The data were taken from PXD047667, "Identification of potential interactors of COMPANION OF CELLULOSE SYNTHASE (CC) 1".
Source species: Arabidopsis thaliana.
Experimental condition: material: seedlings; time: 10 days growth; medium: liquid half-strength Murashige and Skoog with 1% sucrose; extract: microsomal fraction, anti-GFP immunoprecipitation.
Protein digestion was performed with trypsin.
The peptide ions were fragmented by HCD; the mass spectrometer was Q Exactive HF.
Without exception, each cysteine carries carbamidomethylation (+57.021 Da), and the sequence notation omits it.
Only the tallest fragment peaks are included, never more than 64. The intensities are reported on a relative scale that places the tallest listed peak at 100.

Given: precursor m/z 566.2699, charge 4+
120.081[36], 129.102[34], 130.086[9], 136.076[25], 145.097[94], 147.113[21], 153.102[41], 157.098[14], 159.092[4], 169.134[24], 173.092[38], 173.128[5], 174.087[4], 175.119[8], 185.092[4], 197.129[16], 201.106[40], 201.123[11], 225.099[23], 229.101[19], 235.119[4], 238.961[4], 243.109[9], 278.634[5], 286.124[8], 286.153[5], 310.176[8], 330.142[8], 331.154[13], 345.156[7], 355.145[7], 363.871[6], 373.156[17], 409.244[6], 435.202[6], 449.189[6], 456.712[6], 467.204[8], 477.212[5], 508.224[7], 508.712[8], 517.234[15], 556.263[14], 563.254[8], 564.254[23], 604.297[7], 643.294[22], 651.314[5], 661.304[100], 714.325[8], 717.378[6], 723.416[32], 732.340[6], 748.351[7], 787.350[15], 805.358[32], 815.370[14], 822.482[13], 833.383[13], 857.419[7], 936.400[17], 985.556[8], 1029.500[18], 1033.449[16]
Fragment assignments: 661.304 y6; 145.097 a2; 201.106 internal PM-CO; 173.092 b2; 120.081 imm(F); 805.358 y8; 169.134 internal PV-CO; 564.254 y5; 225.099 y2-H2O; 643.294 y6-H2O; 229.101 internal PM; 1029.500 b10; 936.400 y9; 373.156 internal SPMG; 197.129 internal PV; 1033.449 y10; 517.234 y10²⁺; 787.350 y8-H2O; 815.370 b8-H2O; 556.263 internal PPHSH; 157.098 internal SP-CO; 833.383 b8; 331.154 y6²⁺; 201.123 internal LS; 243.109 y2; 330.142 y3; 286.124 internal PMG; 467.204 y4; 714.325 b7-H2O; 508.224 y10-H2O²⁺; 345.156 y10³⁺; 748.351 y7; 456.712 b9-H2O²⁺; 732.340 b7; 449.189 y4-H2O; 173.128 internal LS-CO; 185.092 internal SP; 235.119 internal PH
Best candidate: TATSFHSTPVLSPMGSPPHSHS
Reliability: 99%
Formula: C98H148N28O32S; Theoretical neutral mass: 2261.0535 Da; Mass error: -1.3 ppm; Intensity explained: 72%; Cleavages seen: 13 of 21; Precursor neutral mass: 2261.050 Da; Residues the ladder does not order: T1-A2, T3-S7, P9-V10, L11-S12, H21-S22